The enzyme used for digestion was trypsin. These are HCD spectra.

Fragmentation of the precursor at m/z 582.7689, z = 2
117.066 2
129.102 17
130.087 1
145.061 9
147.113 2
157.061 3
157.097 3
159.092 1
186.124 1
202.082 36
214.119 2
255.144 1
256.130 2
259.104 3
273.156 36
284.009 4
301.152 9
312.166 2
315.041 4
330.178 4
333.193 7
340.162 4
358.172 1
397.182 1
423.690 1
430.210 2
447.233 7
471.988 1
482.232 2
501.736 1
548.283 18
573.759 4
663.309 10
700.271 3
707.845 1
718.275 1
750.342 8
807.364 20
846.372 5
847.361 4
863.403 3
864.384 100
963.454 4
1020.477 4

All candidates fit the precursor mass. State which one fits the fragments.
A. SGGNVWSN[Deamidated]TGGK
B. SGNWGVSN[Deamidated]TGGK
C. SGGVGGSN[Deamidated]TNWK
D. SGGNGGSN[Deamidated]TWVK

Select C (SGGVGGSN[Deamidated]TNWK).

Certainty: confident
Identified fragments: y1 (147.11); y2 (333.19); y3 (447.23); y4 (548.28); y5 (663.31); y6 (750.34); y7 (807.36); y8 (864.38); y9 (963.45); y9^2+ (482.23); y10 (1020.48); b2 (145.06); b3 (202.08); b4 (301.15); b5 (358.17); y1-18 (129.10); y1-17 (130.09); y3-17 (430.21); y8-18 (846.37); y8-17 (847.36); y8-18^2+ (423.69); y10-18^2+ (501.74); b5-18 (340.16); b6-18 (397.18); a2 (117.07); a4 (273.16); a5 (330.18); precursor-18^2+ (573.76); internal GV (157.10); internal GGV (214.12); immonium W (159.09)